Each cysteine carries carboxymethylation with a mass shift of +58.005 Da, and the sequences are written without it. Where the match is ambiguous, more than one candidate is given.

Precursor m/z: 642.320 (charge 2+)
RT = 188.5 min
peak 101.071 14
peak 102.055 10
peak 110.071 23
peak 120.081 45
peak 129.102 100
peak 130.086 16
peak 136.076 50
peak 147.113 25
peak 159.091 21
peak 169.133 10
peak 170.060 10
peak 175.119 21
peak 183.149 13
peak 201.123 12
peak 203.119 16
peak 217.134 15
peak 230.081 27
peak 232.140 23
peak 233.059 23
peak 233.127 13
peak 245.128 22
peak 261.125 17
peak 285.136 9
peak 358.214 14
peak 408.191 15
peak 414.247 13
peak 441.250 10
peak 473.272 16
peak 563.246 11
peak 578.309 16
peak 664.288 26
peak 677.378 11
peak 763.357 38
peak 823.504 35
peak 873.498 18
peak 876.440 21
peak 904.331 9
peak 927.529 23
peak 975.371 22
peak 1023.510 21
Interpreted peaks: 175.119 is y1 +R | 232.140 is y2 +G | 563.246 is y5 +SED | 664.288 is y6 +T | 763.357 is y7 +V | 876.440 is y8 +I | 1023.510 is y9 +F | 261.125 is b2 +YP | 408.191 is b3 +F | 233.127 is a2 | 358.214 is PFI internal | 102.055 is imm. E | 120.081 is imm. F | 136.076 is imm. Y
Assignment: YPFIVTSEDGR
ID confidence: 0.99
PTMs: none; Formula: C58H86N14O19; Monoisotopic mass: 1282.6194 Da; Protein's organism: Callithrix jacchus; Order taken from the database: Y1-P2, S7-D9

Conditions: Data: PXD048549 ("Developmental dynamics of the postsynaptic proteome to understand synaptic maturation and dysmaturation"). Species listed for the study: Callithrix jacchus and Mus musculus. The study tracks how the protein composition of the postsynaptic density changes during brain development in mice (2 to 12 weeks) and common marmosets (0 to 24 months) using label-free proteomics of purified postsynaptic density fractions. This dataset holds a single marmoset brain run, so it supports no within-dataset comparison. Experimental condition: health: normal; time: adult; extract: postsynaptic density fraction. The digest was prepared with trypsin. Acquired on Q Exactive HF-X with HCD.